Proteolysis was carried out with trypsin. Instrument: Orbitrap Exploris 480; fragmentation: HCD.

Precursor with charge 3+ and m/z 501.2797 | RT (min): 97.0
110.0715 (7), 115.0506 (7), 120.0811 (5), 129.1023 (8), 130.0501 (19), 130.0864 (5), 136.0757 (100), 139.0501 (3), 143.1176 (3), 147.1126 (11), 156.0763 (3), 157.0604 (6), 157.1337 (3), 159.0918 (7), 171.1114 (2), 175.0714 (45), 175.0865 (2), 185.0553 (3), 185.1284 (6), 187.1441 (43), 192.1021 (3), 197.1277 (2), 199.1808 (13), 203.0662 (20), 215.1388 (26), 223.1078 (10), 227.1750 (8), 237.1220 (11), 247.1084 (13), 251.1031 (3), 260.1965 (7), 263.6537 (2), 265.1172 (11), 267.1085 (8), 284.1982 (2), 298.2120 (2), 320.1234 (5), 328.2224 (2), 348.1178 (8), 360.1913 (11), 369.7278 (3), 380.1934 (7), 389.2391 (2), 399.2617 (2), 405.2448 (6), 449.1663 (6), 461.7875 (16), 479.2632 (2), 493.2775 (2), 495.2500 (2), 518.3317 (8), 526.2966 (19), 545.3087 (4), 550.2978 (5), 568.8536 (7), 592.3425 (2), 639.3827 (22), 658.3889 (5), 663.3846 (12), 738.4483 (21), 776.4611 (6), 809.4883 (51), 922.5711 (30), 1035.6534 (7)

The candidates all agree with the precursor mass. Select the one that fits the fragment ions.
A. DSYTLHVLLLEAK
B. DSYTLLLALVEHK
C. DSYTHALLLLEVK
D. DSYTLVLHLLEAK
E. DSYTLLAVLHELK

The answer is DSYTLLAVLHELK, option E.

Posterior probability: 0.99
Peak identities: 110.07 = immonium H, 129.10 = y1-H2O, 130.09 = y1-NH3, 136.08 = immonium Y, 143.12 = AV-CO internal, 147.11 = y1, 157.13 = LA-CO internal, 171.11 = AV internal, 175.07 = a2, 185.06 = b2-H2O, 185.13 = LA internal, 187.14 = TL-CO internal, 197.13 = TL-H2O internal, 199.18 = LL-CO internal, 203.07 = b2, 215.14 = TL internal, 223.11 = SY-CO internal, 227.18 = LL internal, 237.12 = YT-CO internal, 247.11 = YT-H2O internal, 251.10 = SY internal, 260.20 = y2, 263.65 = y4++, 265.12 = YT internal, 267.11 = HE internal, 284.20 = LAV internal, 298.21 = LLA internal, 328.22 = TLL internal, 348.12 = b3-H2O, 369.73 = y6++, 380.19 = LHE internal, 389.24 = y3, 399.26 = TLLA internal, 405.24 = y7++, 449.17 = b4-H2O, 461.79 = y8++, 479.26 = VLHE internal, 493.28 = LHEL internal, 518.33 = y9++, 526.30 = y4, 568.85 = y10++, 639.38 = y5, 738.45 = y6, 809.49 = y7, 922.57 = y8, 1035.65 = y9